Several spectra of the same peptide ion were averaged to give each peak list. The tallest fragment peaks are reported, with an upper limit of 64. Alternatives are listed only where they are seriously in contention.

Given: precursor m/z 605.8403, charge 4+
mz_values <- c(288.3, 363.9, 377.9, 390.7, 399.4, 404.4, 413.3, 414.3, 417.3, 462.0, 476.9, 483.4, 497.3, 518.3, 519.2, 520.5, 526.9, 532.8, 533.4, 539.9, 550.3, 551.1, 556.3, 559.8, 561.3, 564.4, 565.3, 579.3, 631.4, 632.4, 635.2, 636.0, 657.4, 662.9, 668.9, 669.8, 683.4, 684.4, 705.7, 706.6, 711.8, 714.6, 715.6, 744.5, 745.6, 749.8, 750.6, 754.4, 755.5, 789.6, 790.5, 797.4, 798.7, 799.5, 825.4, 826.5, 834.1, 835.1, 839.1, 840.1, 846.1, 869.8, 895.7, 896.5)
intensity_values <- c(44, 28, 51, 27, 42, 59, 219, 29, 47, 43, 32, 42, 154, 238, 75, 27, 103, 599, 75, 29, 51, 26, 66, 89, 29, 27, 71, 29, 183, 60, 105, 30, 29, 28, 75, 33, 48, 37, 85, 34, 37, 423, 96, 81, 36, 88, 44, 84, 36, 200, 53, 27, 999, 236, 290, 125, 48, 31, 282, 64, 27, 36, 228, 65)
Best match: KKEEPAAAPAPTKEEVLLTEIR
Estimated probability: 99%
Modified residues: none
Explained intensity: 71%
Cleavages seen: 9 of 21
Peak annotations: 288.3 [y2]; 413.3 [b8²⁺]; 417.3 [y3]; 497.3 [b4-H2O or b10²⁺]; 518.3 [y4]; 519.2 [y4 M+1]; 526.9 [b15³⁺ or y14-H2O³⁺]; 532.8 [y14³⁺]; 559.8 [b16³⁺]; 631.4 [y5]; 632.4 [y5 M+1]; 635.2 [b18³⁺]; 683.4 [b6]; 714.6 [y12²⁺]; 744.5 [y6]; 745.6 [y6 M+1]; 749.8 [y13²⁺ or b21³⁺]; 754.4 [b7]; 755.5 [b7 M+1]; 789.6 [b15²⁺ or y14-H2O²⁺]; 798.7 [y14²⁺]; 825.4 [b8]; 834.1 [y15²⁺]; 839.1 [b16²⁺]; 895.7 [b17²⁺]

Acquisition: The specimen is from Escherichia coli. Tandem mass spectra were obtained by CID. Expect fragment mass errors of up to 0.5 m/z.